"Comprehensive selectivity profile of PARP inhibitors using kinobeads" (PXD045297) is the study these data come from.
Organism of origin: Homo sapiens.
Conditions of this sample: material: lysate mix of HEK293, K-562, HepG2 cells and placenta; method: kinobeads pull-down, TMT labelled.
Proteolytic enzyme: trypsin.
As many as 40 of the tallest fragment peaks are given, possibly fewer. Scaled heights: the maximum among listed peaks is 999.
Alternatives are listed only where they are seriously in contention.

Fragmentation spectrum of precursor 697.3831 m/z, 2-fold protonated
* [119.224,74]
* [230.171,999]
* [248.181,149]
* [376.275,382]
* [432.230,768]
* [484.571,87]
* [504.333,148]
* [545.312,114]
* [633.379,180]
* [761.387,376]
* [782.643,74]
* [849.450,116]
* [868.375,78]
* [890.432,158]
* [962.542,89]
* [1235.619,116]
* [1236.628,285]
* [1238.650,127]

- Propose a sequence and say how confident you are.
  - [TMT6plex]-SDITDEQK[TMT6plex] (secure)

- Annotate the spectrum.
  230.171 (cleaved tag) | 376.275 (y1) | 432.230 (b2) | 504.333 (y2) | 545.312 (b3) | 633.379 (y3) | 761.387 (b5) | 849.450 (y5) | 890.432 (b6) | 962.542 (y6)